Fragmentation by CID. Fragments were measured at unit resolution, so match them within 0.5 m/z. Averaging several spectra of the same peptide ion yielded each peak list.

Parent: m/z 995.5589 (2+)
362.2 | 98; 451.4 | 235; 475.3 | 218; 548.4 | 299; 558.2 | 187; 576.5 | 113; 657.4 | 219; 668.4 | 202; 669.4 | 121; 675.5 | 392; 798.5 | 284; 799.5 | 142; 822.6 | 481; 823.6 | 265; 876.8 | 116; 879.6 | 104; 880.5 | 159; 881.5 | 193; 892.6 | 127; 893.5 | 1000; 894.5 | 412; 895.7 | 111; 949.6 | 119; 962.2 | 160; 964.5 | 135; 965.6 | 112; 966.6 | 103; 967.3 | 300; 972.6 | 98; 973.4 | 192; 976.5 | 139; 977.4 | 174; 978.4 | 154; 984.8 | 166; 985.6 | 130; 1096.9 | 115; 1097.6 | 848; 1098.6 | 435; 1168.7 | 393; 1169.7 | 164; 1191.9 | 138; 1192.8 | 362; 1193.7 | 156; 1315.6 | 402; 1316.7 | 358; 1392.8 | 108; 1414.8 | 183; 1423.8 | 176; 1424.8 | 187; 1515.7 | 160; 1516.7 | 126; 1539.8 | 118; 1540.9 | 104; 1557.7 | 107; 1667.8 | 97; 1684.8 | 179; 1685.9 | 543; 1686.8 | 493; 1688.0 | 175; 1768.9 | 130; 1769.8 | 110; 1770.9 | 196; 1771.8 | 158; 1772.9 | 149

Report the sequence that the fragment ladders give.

Since the precursor at m/z 995.5589 has charge 2+, its neutral mass is 1989.103 Da.

With water plus a proton (19.018) as the starting point, the y ladder from the C-terminus reads:
y1 451.4: +432.4 = K(+304.21)
y3 669.4: +218.0 = perhaps A + F, or A + M(+15.99), or C + D, or M + S (order unknown)
y4 798.5: +129.1 = E
y? 1097.6: +299.1 = perhaps L/I + W (order unknown)
y? 1168.7: +71.1 = A
y? 1315.6: +146.9 = F
y? 1414.8: +99.2 = V
From the final y ion to the full peptide (MH+): 575.3 = perhaps D + R, after taking off the terminal +304.21 (order unknown)

b ladder, read from the N-terminal end, beginning with a proton (1.007):
b1 362.2: +361.2 = G with the terminal +304.21
b2 475.3: +113.1 = L/I
b3 576.5: +101.2 = T
b4 675.5: +99.0 = V
b5 822.6: +147.1 = F
b6 893.5: +70.9 = A
b? 1192.8: +299.3 = perhaps L/I + W (order unknown)
b? 1392.8: +200.0 = perhaps A + E, or C + P, or L/I + S, or T + V (order unknown)
b? 1539.8: +147.0 = F
From the final b ion to the full peptide (MH+, water subtracted): 432.3 = K(+304.21)

From b 1392.8, y 669.4 and the neutral mass: 71.1 = A

Combined: [iTRAQ8plex]-GLTVFA{299.3}EAFK[iTRAQ8plex]. These steps give only the mass of each gap. L stands for leucine or isoleucine, which have the same mass.

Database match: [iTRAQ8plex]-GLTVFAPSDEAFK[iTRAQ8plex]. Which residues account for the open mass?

Gap 299.3 -> PSD (299.112)
The whole peptide comes to 1989.103 Da, against 1989.103 measured.

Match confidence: very high
Labelled peaks: y1 (451.4), y3 (669.4), y4 (798.5), y7 (1097.6), y8 (1168.7), y9 (1315.6), y10 (1414.8), b1 (362.2), b2 (475.3), b3 (576.5), b4 (675.5), b5 (822.6), b6 (893.5), b9 (1192.8), b11 (1392.8), b12 (1539.8), b4-H2O (657.4), b7-H2O (972.6), a3 (548.4), y4 isotope (799.5), b5 isotope (823.6), b6 isotope (894.5), y7 isotope (1098.6), y8 isotope (1169.7), b9 isotope (1193.7), y9 isotope (1316.7), b12 isotope (1540.9)